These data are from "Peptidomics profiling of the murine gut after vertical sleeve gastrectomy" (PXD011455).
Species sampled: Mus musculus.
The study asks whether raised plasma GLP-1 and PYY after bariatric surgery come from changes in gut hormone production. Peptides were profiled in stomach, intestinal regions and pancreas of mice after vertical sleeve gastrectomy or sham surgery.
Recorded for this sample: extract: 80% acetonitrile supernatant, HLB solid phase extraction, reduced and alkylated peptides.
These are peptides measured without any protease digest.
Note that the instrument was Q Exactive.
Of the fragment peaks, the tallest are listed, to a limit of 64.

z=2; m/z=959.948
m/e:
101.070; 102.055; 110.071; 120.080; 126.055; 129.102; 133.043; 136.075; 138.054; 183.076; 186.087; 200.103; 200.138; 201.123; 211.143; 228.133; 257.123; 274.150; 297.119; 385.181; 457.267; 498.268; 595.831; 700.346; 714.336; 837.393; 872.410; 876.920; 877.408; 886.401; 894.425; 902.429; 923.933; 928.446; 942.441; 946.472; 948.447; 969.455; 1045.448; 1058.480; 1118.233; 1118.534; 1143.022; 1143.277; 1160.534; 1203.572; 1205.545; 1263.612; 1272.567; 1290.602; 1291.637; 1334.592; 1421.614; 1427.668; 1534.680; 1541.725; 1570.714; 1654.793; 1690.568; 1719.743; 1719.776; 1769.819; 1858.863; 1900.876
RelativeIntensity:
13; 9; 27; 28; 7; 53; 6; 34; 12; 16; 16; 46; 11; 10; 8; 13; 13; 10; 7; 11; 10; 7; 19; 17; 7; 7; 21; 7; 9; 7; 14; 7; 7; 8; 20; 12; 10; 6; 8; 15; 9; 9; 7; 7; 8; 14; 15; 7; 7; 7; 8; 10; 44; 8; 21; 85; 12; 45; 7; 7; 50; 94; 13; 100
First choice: AQGQLSEFWRSHNLDM
Reliability: 99%
Mods: none
Chemical formula: C83H123N25O26S
Monoisotopic mass: 1917.8792 Da
Intensity explained: 57%
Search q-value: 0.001
Source protein: Cathepsin E (Ctse, P70269)
Residues: 39-54
Species: Mus musculus
Peak labels: 872.41 (y7), 1058.48 (y8), 1205.55 (y9), 1334.59 (y10), 1421.61 (y11), 1534.68 (y12), 1719.78 (y14), 200.10 (b2), 257.12 (b3), 385.18 (b4), 498.27 (b5), 714.34 (b7), 1203.57 (b10), 1290.60 (b11), 1427.67 (b12), 1541.73 (b13), 1654.79 (b14), 1769.82 (b15), 183.08 (b2-NH3), 876.92 (b15-NH3++), 186.09 (internal QG), 200.14 (internal NL-CO), 201.12 (internal LS), 228.13 (internal NL), 101.07 (imm(Q)), 102.06 (imm(E)), 110.07 (imm(H)), 120.08 (imm(F))